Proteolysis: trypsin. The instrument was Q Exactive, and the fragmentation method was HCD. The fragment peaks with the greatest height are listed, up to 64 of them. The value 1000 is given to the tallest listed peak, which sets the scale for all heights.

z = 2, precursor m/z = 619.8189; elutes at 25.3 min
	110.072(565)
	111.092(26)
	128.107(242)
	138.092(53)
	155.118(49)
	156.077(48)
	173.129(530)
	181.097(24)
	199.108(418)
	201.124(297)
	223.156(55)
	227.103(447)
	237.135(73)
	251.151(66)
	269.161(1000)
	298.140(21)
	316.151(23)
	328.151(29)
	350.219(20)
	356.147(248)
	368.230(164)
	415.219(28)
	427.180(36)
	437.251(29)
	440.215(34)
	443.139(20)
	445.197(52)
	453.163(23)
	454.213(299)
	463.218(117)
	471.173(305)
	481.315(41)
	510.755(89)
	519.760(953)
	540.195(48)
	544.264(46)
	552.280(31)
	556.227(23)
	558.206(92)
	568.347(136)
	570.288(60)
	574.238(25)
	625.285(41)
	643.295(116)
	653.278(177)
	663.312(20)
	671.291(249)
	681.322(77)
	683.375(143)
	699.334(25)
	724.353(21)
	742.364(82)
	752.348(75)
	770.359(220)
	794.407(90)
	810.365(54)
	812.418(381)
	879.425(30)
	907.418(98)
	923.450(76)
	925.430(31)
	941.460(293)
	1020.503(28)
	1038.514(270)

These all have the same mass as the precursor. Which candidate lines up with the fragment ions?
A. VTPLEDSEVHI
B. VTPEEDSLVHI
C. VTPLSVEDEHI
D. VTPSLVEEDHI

B = VTPEEDSLVHI. Per candidate, the matched b and y ions number 9 for A, 12 for B, 6 for C and 6 for D.

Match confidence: 0.99
Marked peaks: 269.16 = y2 | 519.76 = y9++ | 110.07 = immonium H | 173.13 = a2 | 227.10 = int PE | 199.11 = int TP | 812.42 = y7 | 471.17 = int PEED | 201.12 = b2 | 941.46 = y8 | 1038.51 = y9 | 671.29 = b6 | 356.15 = int PEE | 653.28 = b6-H2O | 368.23 = y3 | 683.38 = y6 | 568.35 = y5 | 643.30 = a6 | 558.21 = int PEEDS | 794.41 = y7-H2O | 510.76 = y9-H2O++ | 923.45 = y8-H2O | 237.14 = int VH | 251.15 = y2-H2O | 570.29 = y10++ | 445.20 = int EDSL | 481.32 = y4 | 328.15 = int TPE | 437.25 = int SLVH | 1020.50 = y9-H2O | 415.22 = int DSLV | 181.10 = int TP-H2O | 316.15 = int DSL | 298.14 = int DSL-H2O | 350.22 = y3-H2O